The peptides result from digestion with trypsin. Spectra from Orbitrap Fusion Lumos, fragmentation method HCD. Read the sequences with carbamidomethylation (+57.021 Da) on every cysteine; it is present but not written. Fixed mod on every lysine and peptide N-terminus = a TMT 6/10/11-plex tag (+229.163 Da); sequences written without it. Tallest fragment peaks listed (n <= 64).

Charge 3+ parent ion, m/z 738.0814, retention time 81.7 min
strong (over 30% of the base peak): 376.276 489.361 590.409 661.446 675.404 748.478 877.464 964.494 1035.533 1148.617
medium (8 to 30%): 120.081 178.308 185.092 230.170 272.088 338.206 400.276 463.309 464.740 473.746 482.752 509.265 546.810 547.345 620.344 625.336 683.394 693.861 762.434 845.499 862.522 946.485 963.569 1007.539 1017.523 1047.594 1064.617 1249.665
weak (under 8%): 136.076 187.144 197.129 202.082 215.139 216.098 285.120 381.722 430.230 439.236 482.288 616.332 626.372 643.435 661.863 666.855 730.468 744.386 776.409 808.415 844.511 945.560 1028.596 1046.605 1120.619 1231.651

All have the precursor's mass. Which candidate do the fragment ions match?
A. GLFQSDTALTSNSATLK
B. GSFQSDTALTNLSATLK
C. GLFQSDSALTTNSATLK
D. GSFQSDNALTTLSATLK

C.

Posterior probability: 0.99
Marked peaks:
1035.533 → b8
376.276 → y1
590.409 → y3
1148.617 → b9
489.361 → y2
675.404 → b4
661.446 → y4
748.478 → y5
877.464 → b6
964.494 → b7
547.345 → b3
862.522 → y6
963.569 → y7
230.170 → intact tag
946.485 → b7-H2O
1064.617 → y8
400.276 → b2
1007.539 → a8
762.434 → b5
1017.523 → b8-H2O
1249.665 → b10
845.499 → y6-NH3
120.081 → Imm-F
1047.594 → y8-NH3
202.082 → internal NS
1120.619 → a9
482.288 → y7²⁺
730.468 → y5-H2O
1231.651 → b10-H2O
430.230 → internal LTTN
215.139 → internal LT
945.560 → y7-H2O
216.098 → internal QS
844.511 → y6-H2O
197.129 → internal LT-H2O
1046.605 → y8-H2O
187.144 → internal LT-CO
643.435 → y4-H2O